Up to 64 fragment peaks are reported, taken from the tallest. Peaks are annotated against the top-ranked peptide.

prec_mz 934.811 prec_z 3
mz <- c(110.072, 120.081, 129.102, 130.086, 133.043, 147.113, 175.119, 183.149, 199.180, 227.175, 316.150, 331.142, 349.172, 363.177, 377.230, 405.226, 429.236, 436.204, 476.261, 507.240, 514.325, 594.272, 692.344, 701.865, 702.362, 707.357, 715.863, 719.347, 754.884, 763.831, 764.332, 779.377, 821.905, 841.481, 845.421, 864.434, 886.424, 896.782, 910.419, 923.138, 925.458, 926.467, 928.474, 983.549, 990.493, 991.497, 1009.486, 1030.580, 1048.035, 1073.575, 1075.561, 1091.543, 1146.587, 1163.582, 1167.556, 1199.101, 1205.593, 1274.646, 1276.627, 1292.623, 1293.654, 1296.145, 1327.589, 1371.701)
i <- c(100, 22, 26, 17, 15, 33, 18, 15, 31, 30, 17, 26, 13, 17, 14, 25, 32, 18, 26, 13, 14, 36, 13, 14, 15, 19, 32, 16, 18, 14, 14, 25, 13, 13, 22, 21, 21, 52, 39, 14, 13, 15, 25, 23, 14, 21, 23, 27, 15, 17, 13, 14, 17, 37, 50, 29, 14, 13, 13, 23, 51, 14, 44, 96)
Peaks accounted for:
110.072	immonium H
1371.701	y13+
896.782	y26+++
1293.654	b13+
1163.582	y22++
594.272	y6+
147.113	y1+
715.863	b14++
199.180	II-CO internal
227.175	II internal
1199.101	y23++
1030.580	y10+
129.102	y1-H2O+
476.261	b5+
928.474	precursor-H2O+++
405.226	b4+
845.421	y24+++
120.081	immonium F
864.434	y25+++
991.497	b19++
886.424	b17++
707.357	y7+
436.204	y4+
754.884	y14++
1146.587	b12+
130.086	y1-NH3+
363.177	PGHA internal
1048.035	b20++
183.149	a2+
1296.145	y25++
377.230	a4+
1274.646	y12+
821.905	b16++
1075.561	b11+
349.172	y3+
507.240	y5+
1276.627	b13-NH3+
Call: LPGHAGSINEVAFHPDEPIIISASSDK picked at isotope +1
Match probability: 0.90
Modifications: none | Formula: C124H193N33O41 | Calculated monoisotopic mass: 2800.4032 Da | From protein: U5 small nuclear ribonucleoprotein 40 kDa protein (SNRNP40, Q96DI7) | Protein positions: 323-349 | Species: Homo sapiens | Order taken from the database: G6-V11, P18-I19, S25-D26

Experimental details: Biological source: Homo sapiens. Sample details: material: cell line; strain: KURAMOCHI. Cleaved with trypsin. The experiment used HCD for fragmentation.